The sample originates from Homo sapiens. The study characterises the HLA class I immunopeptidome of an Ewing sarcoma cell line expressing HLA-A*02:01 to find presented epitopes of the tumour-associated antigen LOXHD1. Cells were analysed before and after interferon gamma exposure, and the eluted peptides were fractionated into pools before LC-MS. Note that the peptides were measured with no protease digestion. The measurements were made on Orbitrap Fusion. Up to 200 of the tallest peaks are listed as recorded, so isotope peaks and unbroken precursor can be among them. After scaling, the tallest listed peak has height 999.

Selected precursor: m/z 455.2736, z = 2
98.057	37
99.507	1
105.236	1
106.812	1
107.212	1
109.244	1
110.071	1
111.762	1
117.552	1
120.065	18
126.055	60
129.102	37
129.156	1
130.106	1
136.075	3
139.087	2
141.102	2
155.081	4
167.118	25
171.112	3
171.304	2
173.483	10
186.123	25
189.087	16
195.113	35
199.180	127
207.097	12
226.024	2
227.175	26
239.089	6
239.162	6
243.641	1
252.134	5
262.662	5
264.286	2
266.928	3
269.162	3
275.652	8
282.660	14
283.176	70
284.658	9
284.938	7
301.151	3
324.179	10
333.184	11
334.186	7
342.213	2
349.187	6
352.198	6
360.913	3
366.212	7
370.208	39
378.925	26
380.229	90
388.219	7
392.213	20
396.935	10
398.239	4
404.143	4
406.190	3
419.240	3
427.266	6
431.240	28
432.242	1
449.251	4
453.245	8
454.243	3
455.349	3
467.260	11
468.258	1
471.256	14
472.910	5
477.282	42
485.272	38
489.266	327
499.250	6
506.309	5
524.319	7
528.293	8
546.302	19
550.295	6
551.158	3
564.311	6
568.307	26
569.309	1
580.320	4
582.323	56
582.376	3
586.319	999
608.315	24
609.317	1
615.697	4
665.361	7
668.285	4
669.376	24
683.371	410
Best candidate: LLPPPGKST
Reliability: near certain, 99%
Close rivals: none in contention
Mods: none
Precursor mass error: -0.5 ppm
Matched intensity: 80%
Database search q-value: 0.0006
Order not fixed by the main ion series: G6-K7
Explained peaks: 120.065 (y1); 207.097 (y2); 392.213 (y4); 489.266 (y5); 586.319 (y6); 683.371 (y7); 227.175 (b2); 189.087 (y2-H2O); 471.256 (y5-H2O); 568.307 (y6-H2O); 284.658 (y6-H2O++); 665.361 (y7-H2O); 333.184 (y7-H2O++); 199.180 (a2); 155.081 (int. PG); 167.118 (int. PP-CO); 186.123 (int. GK); 195.113 (int. PP); 252.134 (int. PPG); 283.176 (int. PGK); 349.187 (int. PPPG); 370.208 (int. PGKS); 380.229 (int. PPGK); 467.260 (int. PPGKS); 477.282 (int. PPPGK); 564.311 (int. PPPGKS); 569.309 (y6-H2O isotope)